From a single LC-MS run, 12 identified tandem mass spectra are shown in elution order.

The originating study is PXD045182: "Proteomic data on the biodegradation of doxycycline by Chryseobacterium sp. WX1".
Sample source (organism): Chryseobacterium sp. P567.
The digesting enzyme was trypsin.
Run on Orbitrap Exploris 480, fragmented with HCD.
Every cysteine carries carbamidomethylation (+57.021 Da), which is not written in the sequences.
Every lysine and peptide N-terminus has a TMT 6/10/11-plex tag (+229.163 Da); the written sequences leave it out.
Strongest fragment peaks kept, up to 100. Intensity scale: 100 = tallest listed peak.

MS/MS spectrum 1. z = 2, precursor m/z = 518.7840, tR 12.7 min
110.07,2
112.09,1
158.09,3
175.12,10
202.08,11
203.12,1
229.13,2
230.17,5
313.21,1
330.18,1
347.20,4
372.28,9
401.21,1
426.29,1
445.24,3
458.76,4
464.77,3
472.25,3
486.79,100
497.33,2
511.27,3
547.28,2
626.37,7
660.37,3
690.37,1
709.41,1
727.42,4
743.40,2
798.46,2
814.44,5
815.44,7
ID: M(ox)IAETAR (good)
Identified fragments: 486.79 = parent-CH4SO^2+, 175.12 = y1, 626.37 = b4-CH4SO, 230.17 = intact tag, 347.20 = y3, 727.42 = b5-CH4SO, 660.37 = y6, 158.09 = y1-NH3, 497.33 = b3-CH4SO, 798.46 = b6-CH4SO, 229.13 = y2-NH3, 547.28 = y5, 330.18 = y3-NH3, 690.37 = b4, 426.29 = b2-CH4SO, 112.09 = imm(R-NH3)

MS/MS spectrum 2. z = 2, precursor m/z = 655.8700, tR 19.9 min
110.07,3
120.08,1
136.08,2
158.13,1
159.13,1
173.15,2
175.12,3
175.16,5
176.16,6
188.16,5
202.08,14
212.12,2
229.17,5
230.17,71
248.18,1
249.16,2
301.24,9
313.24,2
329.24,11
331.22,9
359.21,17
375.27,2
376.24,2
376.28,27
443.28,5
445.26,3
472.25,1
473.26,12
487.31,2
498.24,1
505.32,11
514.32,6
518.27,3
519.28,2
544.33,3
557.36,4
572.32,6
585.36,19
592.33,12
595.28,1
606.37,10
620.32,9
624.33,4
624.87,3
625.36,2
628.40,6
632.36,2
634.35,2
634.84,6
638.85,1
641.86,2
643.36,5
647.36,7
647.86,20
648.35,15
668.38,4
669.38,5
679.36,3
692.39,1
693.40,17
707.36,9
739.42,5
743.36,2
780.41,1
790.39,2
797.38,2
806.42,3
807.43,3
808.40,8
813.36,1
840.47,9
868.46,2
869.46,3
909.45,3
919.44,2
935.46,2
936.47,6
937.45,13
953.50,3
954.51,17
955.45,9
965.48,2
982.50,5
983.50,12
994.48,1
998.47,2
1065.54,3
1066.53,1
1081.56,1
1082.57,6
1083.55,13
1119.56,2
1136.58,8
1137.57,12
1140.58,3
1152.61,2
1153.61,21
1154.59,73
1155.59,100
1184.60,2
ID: VNEAYEK (good)
Identified fragments: 230.17 = intact tag, 376.28 = y1, 505.32 = y2, 329.24 = b1, 301.24 = a1, 647.36 = parent-NH3^2+, 572.32 = b3, 739.42 = y4, 982.50 = y6, 643.36 = b4, 443.28 = b2, 668.38 = y3, 544.33 = a3, 806.42 = b5, 136.08 = imm(Y), 935.46 = b6, 868.46 = y5, 965.48 = y6-NH3, 487.31 = y2-H2O

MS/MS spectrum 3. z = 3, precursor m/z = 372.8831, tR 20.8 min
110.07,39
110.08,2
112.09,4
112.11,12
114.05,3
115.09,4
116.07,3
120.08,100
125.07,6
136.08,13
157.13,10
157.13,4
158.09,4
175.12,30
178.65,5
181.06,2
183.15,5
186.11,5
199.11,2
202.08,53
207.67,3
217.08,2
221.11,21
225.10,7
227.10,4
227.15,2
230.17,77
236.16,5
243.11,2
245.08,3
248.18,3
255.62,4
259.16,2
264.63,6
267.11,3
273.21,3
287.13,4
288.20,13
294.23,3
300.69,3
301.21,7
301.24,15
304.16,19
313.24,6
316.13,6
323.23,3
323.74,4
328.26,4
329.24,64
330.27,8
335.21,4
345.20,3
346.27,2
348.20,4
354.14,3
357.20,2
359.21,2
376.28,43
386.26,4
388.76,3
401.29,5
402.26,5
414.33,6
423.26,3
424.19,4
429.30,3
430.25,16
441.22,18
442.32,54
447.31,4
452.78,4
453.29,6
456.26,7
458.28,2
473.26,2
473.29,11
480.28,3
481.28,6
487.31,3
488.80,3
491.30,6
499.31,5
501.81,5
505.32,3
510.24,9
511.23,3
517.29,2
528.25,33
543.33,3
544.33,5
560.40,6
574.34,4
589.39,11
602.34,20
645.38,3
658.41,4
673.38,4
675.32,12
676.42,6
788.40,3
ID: VIFSHER (firm)
Identified fragments: 120.08 = imm(F), 230.17 = intact tag, 329.24 = b1, 442.32 = b2, 110.07 = imm(H), 528.25 = y4, 175.12 = y1, 221.11 = y3^2+, 304.16 = y2, 441.22 = y3, 301.24 = a1, 675.32 = y5, 589.39 = b3, 510.24 = y4-H2O, 225.10 = int(SH), 676.42 = b4, 414.33 = a2, 264.63 = y4^2+, 255.62 = y4-H2O^2+, 658.41 = b4-H2O, 112.09 = imm(R-NH3), 158.09 = y1-NH3, 424.19 = y3-NH3, 287.13 = y2-NH3, 788.40 = y6, 354.14 = int(SHE), 511.23 = y4-NH3, 267.11 = int(HE)

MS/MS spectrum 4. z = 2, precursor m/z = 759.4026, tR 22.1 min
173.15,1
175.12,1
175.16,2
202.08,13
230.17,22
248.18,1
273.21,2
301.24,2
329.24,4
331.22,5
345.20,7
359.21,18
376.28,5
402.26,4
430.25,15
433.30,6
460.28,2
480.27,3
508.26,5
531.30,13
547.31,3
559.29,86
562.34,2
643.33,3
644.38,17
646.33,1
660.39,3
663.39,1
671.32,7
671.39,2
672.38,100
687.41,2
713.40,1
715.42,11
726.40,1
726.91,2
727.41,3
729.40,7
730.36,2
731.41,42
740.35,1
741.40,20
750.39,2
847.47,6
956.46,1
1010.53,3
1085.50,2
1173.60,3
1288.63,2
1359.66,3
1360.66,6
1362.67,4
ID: DYYSPTEGK (good)
Identified fragments: 230.17 = intact tag, 345.20 = b1, 671.32 = b3, 847.47 = y6, 433.30 = y2, 508.26 = b2, 376.28 = y1, 480.27 = a2, 1010.53 = y7, 1173.60 = y8, 643.33 = a3, 562.34 = y3, 750.39 = parent-H2O^2+, 1085.50 = b7, 663.39 = y4, 740.35 = b4-H2O, 956.46 = b6

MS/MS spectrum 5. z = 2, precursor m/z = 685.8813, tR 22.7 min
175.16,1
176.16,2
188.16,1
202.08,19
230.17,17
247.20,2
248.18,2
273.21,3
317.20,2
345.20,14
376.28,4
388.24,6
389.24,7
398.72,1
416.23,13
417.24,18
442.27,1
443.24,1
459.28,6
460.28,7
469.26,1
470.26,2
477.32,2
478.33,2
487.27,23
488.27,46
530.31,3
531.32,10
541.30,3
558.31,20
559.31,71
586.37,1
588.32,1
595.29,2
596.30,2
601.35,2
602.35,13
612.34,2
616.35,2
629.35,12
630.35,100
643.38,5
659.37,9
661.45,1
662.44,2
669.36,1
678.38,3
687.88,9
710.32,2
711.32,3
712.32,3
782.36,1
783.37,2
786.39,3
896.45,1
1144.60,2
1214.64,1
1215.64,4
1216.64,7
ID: SYDDAITK (good)
Identified fragments: 230.17 = intact tag, 376.28 = y1, 595.29 = b3, 317.20 = b1, 477.32 = y2, 710.32 = b4, 661.45 = y4

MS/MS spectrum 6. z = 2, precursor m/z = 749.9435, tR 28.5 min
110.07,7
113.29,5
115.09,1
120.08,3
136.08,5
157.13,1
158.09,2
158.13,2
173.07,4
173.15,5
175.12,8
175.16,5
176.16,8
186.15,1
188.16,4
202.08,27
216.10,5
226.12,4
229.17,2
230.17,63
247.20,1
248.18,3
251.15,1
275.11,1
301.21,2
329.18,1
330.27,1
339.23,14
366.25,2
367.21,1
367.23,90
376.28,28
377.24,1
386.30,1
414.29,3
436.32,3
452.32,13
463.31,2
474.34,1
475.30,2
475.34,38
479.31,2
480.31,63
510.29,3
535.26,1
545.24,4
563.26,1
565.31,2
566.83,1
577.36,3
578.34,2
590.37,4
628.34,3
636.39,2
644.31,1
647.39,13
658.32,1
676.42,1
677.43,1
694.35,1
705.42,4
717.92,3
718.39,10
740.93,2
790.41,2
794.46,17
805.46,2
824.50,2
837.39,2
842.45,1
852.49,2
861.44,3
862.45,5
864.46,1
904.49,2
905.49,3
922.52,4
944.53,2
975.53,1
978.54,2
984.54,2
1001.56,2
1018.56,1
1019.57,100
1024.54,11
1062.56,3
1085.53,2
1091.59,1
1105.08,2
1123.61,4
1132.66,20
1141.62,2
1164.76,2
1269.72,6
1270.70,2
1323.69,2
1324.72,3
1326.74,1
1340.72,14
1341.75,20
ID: HLPQFGDVK (firm)
Identified fragments: 1019.57 = y7, 367.23 = b1, 230.17 = intact tag, 480.31 = b2, 475.34 = y2, 376.28 = y1, 1132.66 = y8, 794.46 = y5, 339.23 = a1, 452.32 = a2, 647.39 = y4, 1024.54 = b7, 110.07 = imm(H), 226.12 = int(PQ), 705.42 = b4, 922.52 = y6, 545.24 = int(PQFGD), 1123.61 = b8, 590.37 = y3, 120.08 = imm(F), 905.49 = y6-NH3, 510.29 = y7^2+, 1001.56 = y7-H2O, 824.50 = a5, 852.49 = b5, 677.43 = a4, 566.83 = y8^2+, 644.31 = int(PQFGDV)

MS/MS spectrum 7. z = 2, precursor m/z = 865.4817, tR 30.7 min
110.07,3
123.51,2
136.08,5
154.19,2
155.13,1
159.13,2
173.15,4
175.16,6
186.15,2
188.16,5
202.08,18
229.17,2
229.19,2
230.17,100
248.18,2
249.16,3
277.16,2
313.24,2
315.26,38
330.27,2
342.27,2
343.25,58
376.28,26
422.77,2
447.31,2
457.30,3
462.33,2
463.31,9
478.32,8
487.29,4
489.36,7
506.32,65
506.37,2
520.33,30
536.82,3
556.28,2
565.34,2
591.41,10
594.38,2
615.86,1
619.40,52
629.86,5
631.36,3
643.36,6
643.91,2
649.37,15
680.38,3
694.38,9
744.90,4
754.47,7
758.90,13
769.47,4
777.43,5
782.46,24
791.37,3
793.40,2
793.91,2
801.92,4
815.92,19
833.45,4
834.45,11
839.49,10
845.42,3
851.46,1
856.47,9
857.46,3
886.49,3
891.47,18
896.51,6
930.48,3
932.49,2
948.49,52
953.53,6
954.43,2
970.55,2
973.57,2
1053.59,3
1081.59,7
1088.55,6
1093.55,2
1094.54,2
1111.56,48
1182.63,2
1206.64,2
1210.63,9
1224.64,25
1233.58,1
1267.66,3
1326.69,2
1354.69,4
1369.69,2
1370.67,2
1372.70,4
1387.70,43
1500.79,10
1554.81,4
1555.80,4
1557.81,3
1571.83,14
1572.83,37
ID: IYLYGGGQEGSK (firm)
Identified fragments: 230.17 = intact tag, 506.32 = b2, 343.25 = b1, 948.49 = y8, 619.40 = b3, 1111.56 = y9, 1387.70 = y11, 315.26 = a1, 520.33 = y3, 376.28 = y1, 1224.64 = y10, 782.46 = b4, 891.47 = y7, 649.37 = y4, 834.45 = y6, 591.41 = a3, 839.49 = b5, 1210.63 = b9, 856.47 = parent-H2O^2+, 463.31 = y2, 478.32 = a2, 754.47 = a4, 1081.59 = b8, 896.51 = b6, 953.53 = b7, 136.08 = imm(Y), 777.43 = y5, 1354.69 = b11, 1267.66 = b10, 1053.59 = a8, 930.48 = y8-H2O, 631.36 = y4-H2O, 249.16 = int(YL-CO), 1369.69 = y11-H2O, 1093.55 = y9-H2O, 1370.67 = y11-NH3, 1206.64 = y10-H2O, 1094.54 = y9-NH3, 556.28 = y9^2+, 1182.63 = a9, 1326.69 = a11, 277.16 = int(YL)

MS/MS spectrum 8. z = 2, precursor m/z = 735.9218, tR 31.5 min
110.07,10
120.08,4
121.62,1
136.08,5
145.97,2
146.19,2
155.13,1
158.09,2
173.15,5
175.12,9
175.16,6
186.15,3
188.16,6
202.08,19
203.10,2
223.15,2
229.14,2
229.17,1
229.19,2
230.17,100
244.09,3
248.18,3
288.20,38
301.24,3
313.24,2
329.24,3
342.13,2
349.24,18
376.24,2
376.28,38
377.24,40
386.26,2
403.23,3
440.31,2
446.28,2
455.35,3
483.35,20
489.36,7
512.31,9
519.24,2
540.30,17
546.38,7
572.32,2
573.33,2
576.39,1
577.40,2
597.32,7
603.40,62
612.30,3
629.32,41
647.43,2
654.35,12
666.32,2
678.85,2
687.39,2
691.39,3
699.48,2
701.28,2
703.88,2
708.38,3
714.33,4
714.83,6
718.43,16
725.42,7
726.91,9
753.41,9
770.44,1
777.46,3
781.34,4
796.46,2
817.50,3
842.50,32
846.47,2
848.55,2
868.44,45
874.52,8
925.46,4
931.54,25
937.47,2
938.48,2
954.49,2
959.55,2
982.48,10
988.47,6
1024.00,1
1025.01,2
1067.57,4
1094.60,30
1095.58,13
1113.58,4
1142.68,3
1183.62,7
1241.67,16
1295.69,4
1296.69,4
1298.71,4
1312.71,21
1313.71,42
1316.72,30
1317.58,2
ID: FYGGVDGGLK (firm)
Identified fragments: 230.17 = intact tag, 603.40 = y4, 868.44 = b6, 377.24 = b1, 376.28 = y1, 1094.60 = y9, 931.54 = y8, 349.24 = a1, 540.30 = b2, 718.43 = y5, 654.35 = b4, 982.48 = b8, 753.41 = b5, 512.31 = a2, 726.91 = parent-H2O^2+, 874.52 = y7, 597.32 = b3, 546.38 = y3, 725.42 = a5, 489.36 = y2, 136.08 = imm(Y), 925.46 = b7, 120.08 = imm(F), 817.50 = y6, 954.49 = a8

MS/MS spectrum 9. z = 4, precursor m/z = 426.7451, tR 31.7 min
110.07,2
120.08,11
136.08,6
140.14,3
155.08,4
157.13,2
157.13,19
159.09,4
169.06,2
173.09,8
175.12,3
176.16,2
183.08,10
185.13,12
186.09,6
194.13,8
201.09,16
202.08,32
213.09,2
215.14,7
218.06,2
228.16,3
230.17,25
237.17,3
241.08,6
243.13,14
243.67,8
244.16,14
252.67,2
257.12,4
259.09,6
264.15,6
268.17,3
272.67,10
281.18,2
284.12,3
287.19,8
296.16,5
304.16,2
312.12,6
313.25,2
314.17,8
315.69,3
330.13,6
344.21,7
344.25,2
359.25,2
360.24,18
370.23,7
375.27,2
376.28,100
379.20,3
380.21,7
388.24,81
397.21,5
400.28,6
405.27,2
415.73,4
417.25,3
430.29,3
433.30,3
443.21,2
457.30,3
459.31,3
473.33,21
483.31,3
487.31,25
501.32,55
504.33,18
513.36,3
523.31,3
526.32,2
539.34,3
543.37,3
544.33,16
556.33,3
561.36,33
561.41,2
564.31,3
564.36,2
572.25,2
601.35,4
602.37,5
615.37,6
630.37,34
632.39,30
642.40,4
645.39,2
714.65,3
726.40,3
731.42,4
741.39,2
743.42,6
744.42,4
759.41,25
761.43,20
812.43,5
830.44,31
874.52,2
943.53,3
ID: GTIEEAIEAGQK (firm)
Identified fragments: 376.28 = y1, 388.24 = b2, 501.32 = b3, 630.37 = b4, 561.36 = y3, 830.44 = b6, 632.39 = y4, 230.17 = intact tag, 759.41 = b5, 487.31 = y2-NH3, 473.33 = a3, 761.43 = y5, 157.13 = int(AI-CO), 360.24 = a2, 504.33 = y2, 544.33 = y3-NH3, 201.09 = int(EA), 244.16 = y2-NH3^2+, 243.13 = int(IE), 185.13 = int(AI), 272.67 = y3-NH3^2+, 183.08 = int(EA-H2O), 287.19 = b1, 314.17 = int(EAI), 173.09 = int(EA-CO), 215.14 = int(TI), 370.23 = b2-H2O, 186.09 = int(GQ), 330.13 = int(EEA), 312.12 = int(EEA-H2O), 615.37 = y4-NH3, 259.09 = int(EE), 241.08 = int(EE-H2O), 743.42 = y5-H2O, 602.37 = a4, 296.16 = int(EAI-H2O), 812.43 = b6-H2O, 731.42 = a5, 257.12 = int(AGQ), 943.53 = b7, 483.31 = b3-H2O, 252.67 = y2^2+, 741.39 = b5-H2O, 443.21 = int(IEEA), 281.18 = y3^2+, 874.52 = y6, 359.25 = y1-NH3

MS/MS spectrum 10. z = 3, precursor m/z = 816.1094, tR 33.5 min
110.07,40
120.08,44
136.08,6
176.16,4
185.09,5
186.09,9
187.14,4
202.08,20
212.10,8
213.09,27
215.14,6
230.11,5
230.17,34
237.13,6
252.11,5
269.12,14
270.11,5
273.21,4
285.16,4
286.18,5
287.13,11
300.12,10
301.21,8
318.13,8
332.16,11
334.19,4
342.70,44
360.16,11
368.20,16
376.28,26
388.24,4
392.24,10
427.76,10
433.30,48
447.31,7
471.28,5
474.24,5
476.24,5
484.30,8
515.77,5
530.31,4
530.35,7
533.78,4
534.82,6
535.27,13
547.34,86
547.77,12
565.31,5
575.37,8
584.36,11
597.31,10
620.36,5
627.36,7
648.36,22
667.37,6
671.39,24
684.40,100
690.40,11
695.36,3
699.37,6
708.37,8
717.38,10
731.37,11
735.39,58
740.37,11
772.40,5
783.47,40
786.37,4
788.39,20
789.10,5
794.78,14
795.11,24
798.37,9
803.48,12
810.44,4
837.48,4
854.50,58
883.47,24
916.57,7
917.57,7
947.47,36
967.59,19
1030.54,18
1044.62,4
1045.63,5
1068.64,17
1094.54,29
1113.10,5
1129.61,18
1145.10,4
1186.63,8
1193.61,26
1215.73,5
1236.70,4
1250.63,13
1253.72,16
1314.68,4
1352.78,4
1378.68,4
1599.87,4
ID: ASM(ox)ISPDFVGQTIAVHNGK (firm)
Identified fragments: 684.40 = y4, 547.34 = y3, 735.39 = b5, 854.50 = y6, 433.30 = y2, 342.70 = y4^2+, 120.08 = imm(F), 110.07 = imm(H), 783.47 = y5, 947.47 = b7, 230.17 = intact tag, 1094.54 = b8, 213.09 = int(PD), 376.28 = y1, 1193.61 = b9, 671.39 = b5-CH4SO, 795.11 = parent-CH4SO^3+ M+1, 883.47 = b7-CH4SO, 648.36 = b4, 967.59 = y7, 1030.54 = b8-CH4SO, 1129.61 = b9-CH4SO, 1068.64 = y8, 1253.72 = y10, 794.78 = parent-CH4SO^3+, 269.12 = int(GQT-H2O), 1250.63 = b10, 535.27 = b3, 287.13 = int(GQT), 360.16 = int(PDF), 584.36 = b4-CH4SO, 427.76 = y6^2+, 392.24 = y5^2+, 717.38 = b5-H2O, 300.12 = int(SPD), 186.09 = int(GQ), 1186.63 = b10-CH4SO, 301.21 = b1, 212.10 = int(QT-H2O), 484.30 = y7^2+, 627.36 = y10^2+, 534.82 = y8^2+, 237.13 = int(VH), 667.37 = y4-NH3, 215.14 = int(TI), 252.11 = int(HN), 620.36 = a4, 471.28 = b3-CH4SO, 185.09 = int(SP), 286.18 = int(TIA), 230.11 = int(QT), 388.24 = b2, 187.14 = int(TI-CO), 285.16 = int(VGQ), 837.48 = y6-NH3, 334.19 = y4-NH3^2+, 810.44 = parent-NH3^3+, 273.21 = a1, 1352.78 = y11, 1378.68 = b11

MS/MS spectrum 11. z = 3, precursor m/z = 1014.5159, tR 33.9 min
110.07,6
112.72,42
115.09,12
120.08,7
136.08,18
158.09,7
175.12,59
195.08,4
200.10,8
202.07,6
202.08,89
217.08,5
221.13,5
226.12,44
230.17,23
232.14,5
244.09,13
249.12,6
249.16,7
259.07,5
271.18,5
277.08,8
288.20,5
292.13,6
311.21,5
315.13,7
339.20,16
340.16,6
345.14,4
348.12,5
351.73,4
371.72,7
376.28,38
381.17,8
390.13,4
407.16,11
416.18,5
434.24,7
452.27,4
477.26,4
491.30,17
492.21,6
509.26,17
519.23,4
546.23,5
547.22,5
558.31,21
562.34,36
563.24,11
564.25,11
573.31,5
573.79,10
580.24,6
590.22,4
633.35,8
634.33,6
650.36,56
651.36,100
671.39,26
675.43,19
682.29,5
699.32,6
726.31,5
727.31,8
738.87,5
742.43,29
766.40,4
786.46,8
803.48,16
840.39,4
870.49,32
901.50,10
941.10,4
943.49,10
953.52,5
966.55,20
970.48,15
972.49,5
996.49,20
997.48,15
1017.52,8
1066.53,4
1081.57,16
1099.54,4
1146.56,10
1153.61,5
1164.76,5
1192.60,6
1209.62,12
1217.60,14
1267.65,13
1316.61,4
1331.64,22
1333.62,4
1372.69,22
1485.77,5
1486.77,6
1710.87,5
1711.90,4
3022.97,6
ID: AAGELAQM(ox)EANPQIYQDYQIADK (firm)
Identified fragments: 376.28 = y1, 562.34 = y3, 870.49 = b7, 742.43 = b6, 671.39 = b5, 230.17 = intact tag, 1372.69 = y9, 1331.64 = b11, 558.31 = b4, 966.55 = y6, 675.43 = y4, 136.08 = imm(Y), 491.30 = y2, 803.48 = y5, 339.20 = int(PQI), 1081.57 = y7, 1217.60 = b10, 1209.62 = y8, 407.16 = int(YQD), 1146.56 = b9, 786.46 = y5-NH3, 1017.52 = b8, 315.13 = int(EAN), 340.16 = int(NPQ), 1192.60 = y8-NH3, 1486.77 = y10 M+1, 1485.77 = y10, 953.52 = b8-CH4SO, 348.12 = int(M(ox)EA), 1153.61 = b10-CH4SO, 1710.87 = y12

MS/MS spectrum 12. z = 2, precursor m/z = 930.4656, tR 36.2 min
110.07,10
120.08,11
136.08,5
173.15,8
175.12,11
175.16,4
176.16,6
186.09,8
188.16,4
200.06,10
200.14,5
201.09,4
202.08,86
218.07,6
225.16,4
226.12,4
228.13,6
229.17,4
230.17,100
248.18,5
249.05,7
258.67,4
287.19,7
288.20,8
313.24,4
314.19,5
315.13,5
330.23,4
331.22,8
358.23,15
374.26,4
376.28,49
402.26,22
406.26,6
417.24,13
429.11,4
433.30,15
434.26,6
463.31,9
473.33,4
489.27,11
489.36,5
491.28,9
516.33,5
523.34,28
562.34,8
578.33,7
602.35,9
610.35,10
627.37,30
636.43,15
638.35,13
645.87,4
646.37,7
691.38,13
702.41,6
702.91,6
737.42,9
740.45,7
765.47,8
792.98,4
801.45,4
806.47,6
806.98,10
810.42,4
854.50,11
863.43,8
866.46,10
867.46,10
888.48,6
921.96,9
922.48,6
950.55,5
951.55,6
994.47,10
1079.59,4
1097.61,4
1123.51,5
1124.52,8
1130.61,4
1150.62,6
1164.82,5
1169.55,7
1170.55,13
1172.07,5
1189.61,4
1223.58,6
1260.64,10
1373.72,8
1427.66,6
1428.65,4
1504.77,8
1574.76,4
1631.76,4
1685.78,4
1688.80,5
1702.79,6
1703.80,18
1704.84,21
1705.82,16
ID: GFGFVEMGDEEGK (firm)
Identified fragments: 230.17 = intact tag, 376.28 = y1, 433.30 = y2, 638.35 = b4, 691.38 = y4, 120.08 = imm(F), 867.46 = b6 M+1, 866.46 = b6, 994.47 = y7, 610.35 = a4, 491.28 = b3, 737.42 = b5, 863.43 = y6, 562.34 = y3, 287.19 = b1, 1169.55 = b9, 434.26 = b2, 406.26 = a2, 1123.51 = y8